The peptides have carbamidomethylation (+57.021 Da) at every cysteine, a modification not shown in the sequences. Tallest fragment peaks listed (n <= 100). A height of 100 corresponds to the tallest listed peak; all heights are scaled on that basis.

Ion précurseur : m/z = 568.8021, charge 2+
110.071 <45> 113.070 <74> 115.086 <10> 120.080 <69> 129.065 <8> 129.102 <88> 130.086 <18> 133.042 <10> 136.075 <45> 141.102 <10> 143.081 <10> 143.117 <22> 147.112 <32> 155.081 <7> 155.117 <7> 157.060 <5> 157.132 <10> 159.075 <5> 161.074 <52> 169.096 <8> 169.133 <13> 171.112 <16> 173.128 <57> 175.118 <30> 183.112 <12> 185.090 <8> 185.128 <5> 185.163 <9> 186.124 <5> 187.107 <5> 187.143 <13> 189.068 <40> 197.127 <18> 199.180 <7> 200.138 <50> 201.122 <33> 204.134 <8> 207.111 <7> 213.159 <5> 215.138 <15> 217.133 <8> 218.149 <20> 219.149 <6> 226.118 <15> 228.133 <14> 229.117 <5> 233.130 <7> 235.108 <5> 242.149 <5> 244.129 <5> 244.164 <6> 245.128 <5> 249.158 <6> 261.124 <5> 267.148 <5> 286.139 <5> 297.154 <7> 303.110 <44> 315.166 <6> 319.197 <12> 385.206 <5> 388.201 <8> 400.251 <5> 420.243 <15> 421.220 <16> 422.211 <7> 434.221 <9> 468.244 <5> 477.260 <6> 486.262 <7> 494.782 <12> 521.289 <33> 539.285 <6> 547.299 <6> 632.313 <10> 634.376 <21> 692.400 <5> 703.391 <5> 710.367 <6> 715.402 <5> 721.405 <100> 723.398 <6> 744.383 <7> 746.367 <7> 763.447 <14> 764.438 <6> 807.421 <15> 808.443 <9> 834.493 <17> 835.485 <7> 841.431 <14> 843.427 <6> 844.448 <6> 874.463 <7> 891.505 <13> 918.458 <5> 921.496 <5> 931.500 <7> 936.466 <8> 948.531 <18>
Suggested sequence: GMNISITTTAK, 0.99
Theoretical neutral mass: 1135.5907 Da; Mass error: -0.9 ppm; Explained intensity: 40%; Bonds covered: 9 of 10; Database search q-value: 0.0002; Neutral mass: 1135.590 Da; Order not shown by the fragments: G1-M2
Annotated peaks: 129.102: y1-H2O | 130.086: y1-NH3 | 147.112: y1 | 161.074: a2 | 189.068: b2 | 200.138: y2-H2O | 201.122: y2-NH3 | 218.149: y2 | 297.154: internal NIS-H2O | 303.110: b3 | 315.166: internal NIS | 319.197: y3 | 420.243: y4 | 521.289: y5 | 634.376: y6 | 703.391: y7-H2O | 721.405: y7 | 834.493: y8 | 931.500: y9-NH3 | 948.531: y9

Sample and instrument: Experimental condition: organism: human gut metagenome; material: feces (ex vivo cultured gut microbiota). The peptides result from digestion with trypsin. MS2 spectra: HCD, acquired on Orbitrap Exploris 480.